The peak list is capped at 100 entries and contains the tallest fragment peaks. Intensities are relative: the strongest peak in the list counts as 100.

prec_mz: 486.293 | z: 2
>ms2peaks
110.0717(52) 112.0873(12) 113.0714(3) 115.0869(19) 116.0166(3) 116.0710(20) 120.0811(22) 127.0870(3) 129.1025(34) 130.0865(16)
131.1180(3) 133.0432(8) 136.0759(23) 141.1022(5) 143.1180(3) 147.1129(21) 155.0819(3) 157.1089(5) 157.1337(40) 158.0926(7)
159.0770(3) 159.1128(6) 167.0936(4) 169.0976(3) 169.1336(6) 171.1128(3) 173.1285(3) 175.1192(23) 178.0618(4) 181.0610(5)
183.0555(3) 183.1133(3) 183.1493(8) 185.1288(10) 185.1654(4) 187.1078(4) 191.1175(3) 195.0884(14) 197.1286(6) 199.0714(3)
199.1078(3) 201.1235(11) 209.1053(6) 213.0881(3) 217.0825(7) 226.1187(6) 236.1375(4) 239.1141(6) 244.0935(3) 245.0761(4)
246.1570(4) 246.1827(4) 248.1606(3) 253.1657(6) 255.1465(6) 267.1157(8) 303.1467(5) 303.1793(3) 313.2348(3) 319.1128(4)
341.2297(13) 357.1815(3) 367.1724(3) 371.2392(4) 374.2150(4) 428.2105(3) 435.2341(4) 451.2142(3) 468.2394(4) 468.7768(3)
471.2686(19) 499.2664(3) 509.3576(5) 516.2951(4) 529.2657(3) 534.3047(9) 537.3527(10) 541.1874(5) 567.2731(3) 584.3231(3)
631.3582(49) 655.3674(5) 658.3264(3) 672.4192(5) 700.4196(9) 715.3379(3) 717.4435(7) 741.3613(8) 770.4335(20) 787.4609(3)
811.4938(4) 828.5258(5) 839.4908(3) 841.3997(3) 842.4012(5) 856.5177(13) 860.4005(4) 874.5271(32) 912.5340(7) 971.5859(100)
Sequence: AIRPVYRP
Assignment confidence: 0.99
Could also be: none found
Chemical formula: C45H74N14O10
Monoisotopic mass: 970.5712 Da
Explained intensity: 40%
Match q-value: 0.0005
Neutral mass: 970.571 Da
Specificity: one end was not made by the enzyme
Order not shown by the fragments: A1-I2
Annotated peaks: [(116.0710, "y1+"), (435.2341, "y3+"), (534.3047, "y4+"), (631.3582, "y5+"), (787.4609, "y6+"), (185.1288, "b2+"), (341.2297, "b3+"), (537.3527, "b5+"), (700.4196, "b6+"), (856.5177, "b7+"), (255.1465, "y2-NH3+"), (516.2951, "y4-H2O+"), (770.4335, "y6-NH3+"), (839.4908, "b7-NH3+"), (157.1337, "a2+"), (313.2348, "a3+"), (509.3576, "a5+"), (672.4192, "a6+"), (828.5258, "a7+"), (971.5859, "precursor+"), (112.0873, "R-NH3 immonium"), (136.0759, "Y immonium")]

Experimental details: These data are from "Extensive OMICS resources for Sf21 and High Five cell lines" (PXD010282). Species listed for the study: Spodoptera frugiperda and Trichoplusia ni. Recorded for this sample: strain: Sf21; material: cells; extract: tryptic peptides, high pH reversed-phase prefractionated; method: MaxQuant Andromeda peak list, HCD FTMS. Proteolytic enzyme: trypsin. Processing: isotope clusters collapsed and converted to charge 1; other peaks left as measured.